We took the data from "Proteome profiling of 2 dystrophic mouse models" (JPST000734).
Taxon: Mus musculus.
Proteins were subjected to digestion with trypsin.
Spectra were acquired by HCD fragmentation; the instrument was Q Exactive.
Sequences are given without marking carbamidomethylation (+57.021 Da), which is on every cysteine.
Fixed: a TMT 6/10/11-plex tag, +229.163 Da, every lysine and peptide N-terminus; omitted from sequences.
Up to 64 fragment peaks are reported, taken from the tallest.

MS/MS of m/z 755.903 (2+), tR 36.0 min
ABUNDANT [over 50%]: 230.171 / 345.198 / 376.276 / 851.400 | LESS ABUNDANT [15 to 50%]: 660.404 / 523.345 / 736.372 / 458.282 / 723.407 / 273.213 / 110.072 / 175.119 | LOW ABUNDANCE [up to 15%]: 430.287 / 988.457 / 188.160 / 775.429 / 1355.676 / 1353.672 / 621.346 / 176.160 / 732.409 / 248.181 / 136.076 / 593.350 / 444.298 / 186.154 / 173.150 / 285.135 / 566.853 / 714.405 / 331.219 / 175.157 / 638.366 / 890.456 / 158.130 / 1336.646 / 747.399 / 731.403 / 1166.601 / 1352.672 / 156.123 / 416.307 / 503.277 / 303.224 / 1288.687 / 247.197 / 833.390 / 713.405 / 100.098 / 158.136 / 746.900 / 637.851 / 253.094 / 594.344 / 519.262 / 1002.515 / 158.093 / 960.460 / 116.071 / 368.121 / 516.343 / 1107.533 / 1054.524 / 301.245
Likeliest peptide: DLYDDHFK
Estimated confidence: 0.99
Theoretical neutral mass: 1509.7869 Da
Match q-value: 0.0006
Annotation: {"y1": 376.276, "y2": 523.345, "y3": 660.404, "y4": 775.429, "y5": 890.456, "y7": 1166.601, "b1": 345.198, "b2": 458.282, "b3": 621.346, "b4": 736.372, "b5": 851.400, "b6": 988.457, "b5-H2O": 833.390, "a2": 430.287, "a3": 593.350, "a6": 960.460, "parent-H2O 2+": 746.900, "int(DH)": 253.094, "int(HF)": 285.135, "int(DDH)": 368.121, "imm(H)": 110.072, "imm(Y)": 136.076, "cleaved tag": 230.171, "parent-H2O 2+ isotope": 747.399}